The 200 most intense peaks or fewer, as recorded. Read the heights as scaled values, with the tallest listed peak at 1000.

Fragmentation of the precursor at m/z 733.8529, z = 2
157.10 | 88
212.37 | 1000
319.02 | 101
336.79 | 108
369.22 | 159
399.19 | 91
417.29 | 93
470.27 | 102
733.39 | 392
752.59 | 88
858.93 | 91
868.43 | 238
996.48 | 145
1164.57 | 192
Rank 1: AGSSPAQGAQNEPPR [90%]
Molecular formula: C59H95N21O23
Matched intensity: 25%
Bonds covered: 4 of 14
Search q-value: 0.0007
From protein: Transcription factor 20 (TCF20, Q9UGU0)
Residues: 556-570
Organism: Homo sapiens
Order not fixed by the main ion series: A1-S4, P5-A6, G8-E12, P13-R15
Fragment ions: 868.43 is y8 | 1164.57 is y11 | 369.22 is y3 | 996.48 is y9

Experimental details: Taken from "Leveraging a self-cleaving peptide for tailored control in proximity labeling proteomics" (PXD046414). The sample analysed here came from Homo sapiens. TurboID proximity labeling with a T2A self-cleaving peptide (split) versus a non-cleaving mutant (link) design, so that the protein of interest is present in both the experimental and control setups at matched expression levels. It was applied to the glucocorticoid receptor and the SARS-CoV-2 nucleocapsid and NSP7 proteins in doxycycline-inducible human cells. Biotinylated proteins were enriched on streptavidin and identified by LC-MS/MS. Sample details: material: cells; extract: streptavidin pull-down of biotinylated proteins. The proteins underwent trypsin digestion. The experiment used Q Exactive HF as its mass spectrometer. The software merged each recognised isotope cluster into one peak at charge 1.